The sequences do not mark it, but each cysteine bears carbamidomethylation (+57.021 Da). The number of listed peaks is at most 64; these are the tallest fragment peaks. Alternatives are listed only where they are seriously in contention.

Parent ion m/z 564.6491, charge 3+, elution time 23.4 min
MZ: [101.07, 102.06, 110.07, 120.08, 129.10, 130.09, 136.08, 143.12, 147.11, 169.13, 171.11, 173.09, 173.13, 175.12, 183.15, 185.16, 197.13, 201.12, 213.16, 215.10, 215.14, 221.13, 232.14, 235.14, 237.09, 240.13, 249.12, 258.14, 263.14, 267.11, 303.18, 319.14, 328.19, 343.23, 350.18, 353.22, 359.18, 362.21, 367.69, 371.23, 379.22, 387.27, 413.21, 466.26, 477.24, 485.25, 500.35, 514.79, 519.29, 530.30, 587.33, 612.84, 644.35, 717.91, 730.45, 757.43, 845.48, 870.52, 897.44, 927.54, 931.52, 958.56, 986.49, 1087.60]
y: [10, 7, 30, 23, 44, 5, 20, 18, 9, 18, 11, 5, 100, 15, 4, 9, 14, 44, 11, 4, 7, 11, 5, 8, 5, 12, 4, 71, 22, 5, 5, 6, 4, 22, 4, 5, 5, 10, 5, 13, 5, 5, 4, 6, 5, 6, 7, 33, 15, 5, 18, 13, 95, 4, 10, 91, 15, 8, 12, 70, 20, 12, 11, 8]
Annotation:
m/z 175.12: y1
m/z 387.27: y3
m/z 500.35: y4
m/z 730.45: y6
m/z 845.48: y7
m/z 958.56: y8
m/z 1087.60: y9
m/z 612.84: y10++
m/z 717.91: y12++
m/z 258.14: b2
m/z 303.18: b5++
m/z 367.69: b6++
m/z 240.13: b2-H2O
m/z 587.33: b5-H2O
m/z 359.18: b6-NH3++
m/z 477.24: int. EPIH
m/z 102.06: imm(E)
m/z 110.07: imm(H)
Proposed peptide: KEPIHEIDTELVLR
Reliability: firm, 98%
Calculated monoisotopic mass: 1690.9254 Da; Error: +0.1 ppm; Explained intensity: 22%; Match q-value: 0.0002; Observed mass: 1690.925 Da

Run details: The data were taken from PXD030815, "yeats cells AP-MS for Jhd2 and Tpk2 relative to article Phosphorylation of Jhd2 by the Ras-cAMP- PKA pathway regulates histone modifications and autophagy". This one is from Saccharomyces cerevisiae. Peptides were generated by digestion with trypsin. Fragmentation was carried out by HCD, with Q Exactive HF as the instrument.